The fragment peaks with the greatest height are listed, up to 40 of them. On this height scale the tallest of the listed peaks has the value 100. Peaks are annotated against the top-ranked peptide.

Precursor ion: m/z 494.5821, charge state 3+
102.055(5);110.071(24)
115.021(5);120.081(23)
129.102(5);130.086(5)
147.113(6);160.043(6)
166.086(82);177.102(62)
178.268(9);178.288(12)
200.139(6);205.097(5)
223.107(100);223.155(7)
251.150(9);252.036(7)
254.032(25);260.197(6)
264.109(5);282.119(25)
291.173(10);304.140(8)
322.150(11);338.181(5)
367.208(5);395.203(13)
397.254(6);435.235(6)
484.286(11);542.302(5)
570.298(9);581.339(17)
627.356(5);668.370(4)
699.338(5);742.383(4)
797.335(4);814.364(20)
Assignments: y1 +K = 147.113, y2 +I = 260.197, y3 +H = 397.254, y4 +S = 484.286, y5 +P = 581.339, y5^2 = 291.173, y6 +S = 668.370, b5 = 570.298, b6 +E = 699.338, b7 +D = 814.364, y1-18 = 129.102, y1-17 = 130.086, b3-17 = 367.208, b7-17 = 797.335, a2 = 200.139, a5 = 542.302, int. PSH-18 = 304.140, int. PSH = 322.150, int. SHI = 338.181, int. PSHI = 435.235, immonium E = 102.055, immonium H = 110.071
Possible identities:
1. NLRGEEDSPSHIK (secure, 99%)
Mods: none | Chemical formula: C61H100N20O23 | Monoisotopic mass: 1480.7270 Da | Share of listed intensity explained: 31% | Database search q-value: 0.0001 | Organism: Homo sapiens | Precursor neutral mass: 1480.724 Da

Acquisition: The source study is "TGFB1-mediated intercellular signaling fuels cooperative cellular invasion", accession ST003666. This sample is of Homo sapiens origin. The sample: material: conditioned medium; strain: leader subpopulation. Digestion protease: trypsin. Instrument: Thermo Orbitrap Fusion Lumos Tribrid; fragmentation: HCD.